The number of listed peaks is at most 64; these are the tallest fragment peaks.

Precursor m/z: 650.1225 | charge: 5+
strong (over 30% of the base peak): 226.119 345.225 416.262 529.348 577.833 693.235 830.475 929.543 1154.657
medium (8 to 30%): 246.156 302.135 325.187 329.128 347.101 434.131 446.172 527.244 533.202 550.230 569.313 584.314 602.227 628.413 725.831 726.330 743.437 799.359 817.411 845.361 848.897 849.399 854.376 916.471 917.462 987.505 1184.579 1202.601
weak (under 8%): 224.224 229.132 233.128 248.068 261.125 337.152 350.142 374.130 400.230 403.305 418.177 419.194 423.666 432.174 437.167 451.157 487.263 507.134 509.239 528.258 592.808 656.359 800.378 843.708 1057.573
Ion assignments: y_8 at 830.475, y_4 at 416.262, internal QP at 226.119, y_9 at 929.543, y_5 at 529.348, y_11 at 1154.657, y_11^2 at 577.833, y_3 at 345.225, b_6 at 693.235, y_6 at 628.413, y_7 at 743.437, internal PQVSD at 527.244, internal PQV at 325.187, y_11-17^2 at 569.313, b_5 at 533.202, internal C[Carbamidomethyl]AD at 347.101, b_3-18 at 329.128, b_15^2 at 854.376, b_15-18^2 at 845.361, y_2 at 246.156, internal VSD at 302.135, internal PY-28 at 233.128, internal C[Carbamidomethyl]ADC[Carbamidomethyl] at 507.134, internal SC[Carbamidomethyl] at 248.068, b_4 at 418.177, y_2-17 at 229.132, internal PY at 261.125
Ranking:
1. VSC[Carbamidomethyl]ADC[Carbamidomethyl]PTPYAKDLEVASQPQVSDVLAVAR: 90%
Modifications: carbamidomethylation on C3 and carbamidomethylation on C6
Chemical formula: C138H224N38O48S2
Backbone bonds with an ion: 13 of 29
Protein match: Pyruvate dehydrogenase E1 component subunit beta (C3747_20g79, A0A2V2XA32)

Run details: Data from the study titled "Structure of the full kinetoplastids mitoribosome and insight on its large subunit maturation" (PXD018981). Species in the dataset: Leishmania tarentolae and Trypanosoma cruzi cruzi. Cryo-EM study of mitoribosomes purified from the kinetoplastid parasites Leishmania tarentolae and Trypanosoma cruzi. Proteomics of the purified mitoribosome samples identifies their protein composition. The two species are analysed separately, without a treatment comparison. The protease used was trypsin. For these measurements the instrument was Q Exactive.